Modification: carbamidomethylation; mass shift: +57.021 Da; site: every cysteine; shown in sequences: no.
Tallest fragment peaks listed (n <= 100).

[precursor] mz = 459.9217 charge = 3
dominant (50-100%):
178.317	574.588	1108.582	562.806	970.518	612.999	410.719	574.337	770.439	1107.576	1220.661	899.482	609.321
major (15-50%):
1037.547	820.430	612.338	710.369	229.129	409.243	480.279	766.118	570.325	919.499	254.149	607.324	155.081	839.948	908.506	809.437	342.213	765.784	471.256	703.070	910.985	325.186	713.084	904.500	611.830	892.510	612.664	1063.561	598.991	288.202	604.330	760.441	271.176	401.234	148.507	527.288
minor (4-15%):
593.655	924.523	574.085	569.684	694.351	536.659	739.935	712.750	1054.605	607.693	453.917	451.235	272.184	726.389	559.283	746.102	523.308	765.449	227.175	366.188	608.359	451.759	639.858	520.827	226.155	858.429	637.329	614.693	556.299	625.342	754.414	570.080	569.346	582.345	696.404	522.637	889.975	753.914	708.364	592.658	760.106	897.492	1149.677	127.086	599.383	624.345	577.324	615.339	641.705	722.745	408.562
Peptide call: GPVAEVVTEAHLR
Confidence: 0.99
Modified residues: none | Bond coverage: 11 of 12 | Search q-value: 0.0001 | Order taken from the database: G1-P2
Assignments: 127.09 a2 | 155.08 b2 | 226.16 a3 | 254.15 b3 | 271.18 c3 | 272.18 z2 | 288.20 y2 | 325.19 b4 | 342.21 c4 | 408.56 y11^3+ | 409.24 z3 | 453.92 prec-18^3+ | 471.26 c5 | 480.28 z4 | 527.29 y9^2+ | 562.81 y10^2+ | 570.33 c6 | 604.33 z11^2+ | 607.32 y5-18 | 609.32 z5 | 612.34 y11^2+ | 625.34 y5 | 710.37 z6 | 726.39 y6 | 770.44 c8 | 809.44 z7 | 899.48 c9 | 908.51 z8 | 924.52 y8 | 970.52 c10 | 1037.55 z9 | 1107.58 c11 | 1108.58 z10 | 1220.66 c12

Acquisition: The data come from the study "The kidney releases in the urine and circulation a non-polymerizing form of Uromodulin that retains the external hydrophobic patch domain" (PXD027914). Experimental condition: organism: Homo sapiens; method: Orbitrap Fusion Lumos, trypsin digest, EThcD. The proteins had been digested by trypsin. The technique used to fragment the peptides was EThcD.